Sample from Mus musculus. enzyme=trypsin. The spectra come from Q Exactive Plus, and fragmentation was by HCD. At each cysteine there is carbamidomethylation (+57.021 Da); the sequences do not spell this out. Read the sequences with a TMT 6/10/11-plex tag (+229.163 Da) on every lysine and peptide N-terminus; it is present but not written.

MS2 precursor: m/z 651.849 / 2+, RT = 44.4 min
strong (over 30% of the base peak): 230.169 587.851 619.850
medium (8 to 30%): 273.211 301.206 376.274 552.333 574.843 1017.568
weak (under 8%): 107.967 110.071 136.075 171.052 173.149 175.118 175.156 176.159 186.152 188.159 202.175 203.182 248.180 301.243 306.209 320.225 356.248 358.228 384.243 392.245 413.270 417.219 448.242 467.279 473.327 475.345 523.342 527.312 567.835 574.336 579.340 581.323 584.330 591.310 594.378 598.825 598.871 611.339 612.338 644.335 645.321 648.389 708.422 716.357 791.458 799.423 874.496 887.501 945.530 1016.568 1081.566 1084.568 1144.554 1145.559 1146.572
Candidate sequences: {"AM[+15.9949]M[+15.9949]NAFK": "90%"}
Mods: oxidation on M2 and oxidation on M3
Bond coverage: 6 of 6
From protein: Transcription initiation factor IIB (Gtf2b, P62915)
Organism: Mus musculus
Neutral mass: 1301.683 Da
Identified fragments:
619.850 p-CH4SO^2
230.169 intact tag
376.274 y1
301.206 b1
273.211 a1
708.422 y4
594.378 y3
523.342 y2
384.243 b2-CH4SO
791.458 y5-CH4SO
448.242 b2
645.321 b4-CH4SO
716.357 b5-CH4SO